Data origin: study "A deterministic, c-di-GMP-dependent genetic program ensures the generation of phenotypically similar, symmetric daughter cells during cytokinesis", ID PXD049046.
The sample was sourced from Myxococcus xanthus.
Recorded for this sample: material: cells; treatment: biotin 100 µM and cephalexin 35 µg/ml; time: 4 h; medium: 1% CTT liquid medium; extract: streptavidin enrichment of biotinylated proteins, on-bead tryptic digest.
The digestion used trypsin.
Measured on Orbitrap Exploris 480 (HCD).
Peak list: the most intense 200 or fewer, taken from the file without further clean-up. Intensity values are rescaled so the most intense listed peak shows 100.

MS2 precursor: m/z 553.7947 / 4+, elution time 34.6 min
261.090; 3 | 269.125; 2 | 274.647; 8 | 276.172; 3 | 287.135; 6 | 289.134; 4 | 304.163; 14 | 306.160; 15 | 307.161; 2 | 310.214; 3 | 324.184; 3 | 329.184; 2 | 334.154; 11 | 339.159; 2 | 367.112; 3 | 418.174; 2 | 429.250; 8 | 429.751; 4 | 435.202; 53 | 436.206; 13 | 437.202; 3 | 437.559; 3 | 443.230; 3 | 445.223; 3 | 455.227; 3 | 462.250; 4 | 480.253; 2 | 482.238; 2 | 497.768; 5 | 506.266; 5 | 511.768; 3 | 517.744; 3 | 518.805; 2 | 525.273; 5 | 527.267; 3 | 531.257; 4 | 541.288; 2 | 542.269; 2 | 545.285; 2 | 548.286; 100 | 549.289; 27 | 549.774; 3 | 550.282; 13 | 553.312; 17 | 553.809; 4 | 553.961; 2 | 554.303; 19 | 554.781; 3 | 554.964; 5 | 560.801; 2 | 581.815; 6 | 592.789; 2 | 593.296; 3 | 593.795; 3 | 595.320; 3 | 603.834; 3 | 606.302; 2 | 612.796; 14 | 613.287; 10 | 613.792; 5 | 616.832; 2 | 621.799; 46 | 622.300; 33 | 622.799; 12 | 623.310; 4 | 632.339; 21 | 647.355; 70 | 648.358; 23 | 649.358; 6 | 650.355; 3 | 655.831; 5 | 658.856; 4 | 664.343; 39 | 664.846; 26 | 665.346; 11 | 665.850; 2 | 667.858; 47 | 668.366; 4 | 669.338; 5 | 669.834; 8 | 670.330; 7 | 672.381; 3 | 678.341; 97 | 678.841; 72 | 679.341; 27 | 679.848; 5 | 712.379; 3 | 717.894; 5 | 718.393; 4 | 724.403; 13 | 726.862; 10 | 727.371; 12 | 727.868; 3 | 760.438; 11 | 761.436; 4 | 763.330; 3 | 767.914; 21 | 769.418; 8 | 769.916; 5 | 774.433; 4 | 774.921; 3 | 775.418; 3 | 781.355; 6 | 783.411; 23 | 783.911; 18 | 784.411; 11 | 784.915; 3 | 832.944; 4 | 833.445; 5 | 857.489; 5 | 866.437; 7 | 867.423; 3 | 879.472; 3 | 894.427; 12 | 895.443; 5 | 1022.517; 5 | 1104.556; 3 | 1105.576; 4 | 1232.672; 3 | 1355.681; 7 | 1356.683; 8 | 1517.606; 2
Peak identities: 261.090 internal ME | 274.647 y4 2+ | 276.172 internal FK | 287.135 y2-NH3 | 304.163 y2 | 306.160 a2 | 307.161 a2 isotope | 310.214 internal PLV | 324.184 y5 2+ | 334.154 b2 | 418.174 y3-NH3 | 429.250 y7 2+ | 429.751 y7 2+ isotope | 435.202 y3 | 436.206 y3 isotope | 445.223 b3-NH3 | 462.250 b3 | 531.257 y4-NH3 | 541.288 b4-H2O | 548.286 y4 | 549.289 y4 isotope | 549.774 b9 2+ | 612.796 b11-H2O 2+ | 613.287 b11-NH3 2+ | 613.792 b11-NH3 2+ isotope | 621.799 b11 2+ | 622.300 b11 2+ isotope | 622.799 b11 2+ 2nd isotope | 647.355 y5 | 648.358 y5 isotope | 649.358 y5 2nd isotope | 669.338 b12-H2O 2+ | 669.834 b12-NH3 2+ | 670.330 b12-NH3 2+ isotope | 678.341 b12 2+ | 678.841 b12 2+ isotope | 679.341 b12 2+ 2nd isotope | 679.848 b12 2+ 3rd isotope | 717.894 y13-NH3 2+ | 718.393 y13-NH3 2+ isotope | 726.862 b13 2+ | 760.438 y6 | 761.436 y6 isotope | 774.921 y14-H2O 2+ | 775.418 y14-H2O 2+ isotope | 783.411 b14 2+ | 783.911 b14 2+ isotope | 784.411 b14 2+ 2nd isotope | 784.915 b14 2+ 3rd isotope | 832.944 b15 2+ | 833.445 b15 2+ isotope | 857.489 y7 | 1355.681 b12 | 1356.683 b12 isotope
Peptide: WFKPSDLHSSGIPLVLMER
How sure: firm, 99%
PTMs: none
Precursor mass error: -0.6 ppm
Intensity explained: 66%
Cleavages seen: 10 of 18
Species: Myxococcus xanthus
Observed mass: 2211.150 Da
Order not fixed by the main ion series: W1-F2, P4-S9, S10-G11, E18-R19